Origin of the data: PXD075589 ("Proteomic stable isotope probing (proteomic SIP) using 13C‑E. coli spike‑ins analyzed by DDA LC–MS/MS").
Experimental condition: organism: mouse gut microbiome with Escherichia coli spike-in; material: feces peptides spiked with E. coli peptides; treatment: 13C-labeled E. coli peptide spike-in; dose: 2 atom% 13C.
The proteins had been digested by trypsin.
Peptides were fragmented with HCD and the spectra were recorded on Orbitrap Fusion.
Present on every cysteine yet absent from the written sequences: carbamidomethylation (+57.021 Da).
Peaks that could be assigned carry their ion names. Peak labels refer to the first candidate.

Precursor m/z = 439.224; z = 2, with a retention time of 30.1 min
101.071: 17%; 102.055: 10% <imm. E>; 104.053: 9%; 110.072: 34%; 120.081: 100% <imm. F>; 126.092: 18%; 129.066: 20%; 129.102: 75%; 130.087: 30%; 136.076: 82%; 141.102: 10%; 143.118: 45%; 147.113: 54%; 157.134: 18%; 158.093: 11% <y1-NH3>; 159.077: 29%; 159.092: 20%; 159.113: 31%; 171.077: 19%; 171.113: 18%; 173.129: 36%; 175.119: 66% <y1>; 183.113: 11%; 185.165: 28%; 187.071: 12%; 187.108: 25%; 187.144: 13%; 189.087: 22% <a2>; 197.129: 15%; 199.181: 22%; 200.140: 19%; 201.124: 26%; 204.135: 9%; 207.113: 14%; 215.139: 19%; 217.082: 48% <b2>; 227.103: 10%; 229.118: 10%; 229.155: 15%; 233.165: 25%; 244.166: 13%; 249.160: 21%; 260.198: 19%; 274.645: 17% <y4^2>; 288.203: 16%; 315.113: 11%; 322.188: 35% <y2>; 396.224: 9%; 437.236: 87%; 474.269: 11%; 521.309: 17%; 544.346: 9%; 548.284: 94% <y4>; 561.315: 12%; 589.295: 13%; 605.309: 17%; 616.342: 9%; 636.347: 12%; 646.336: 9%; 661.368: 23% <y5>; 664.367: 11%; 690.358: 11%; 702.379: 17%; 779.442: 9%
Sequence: TDLPEFR
Estimated probability: 0.85
Modifications: none | Monoisotopic mass: 876.4341 Da | Intensity explained: 27% | Neutral mass: 876.433 Da | Residues whose order the peaks leave open: T1-D2, P4-E5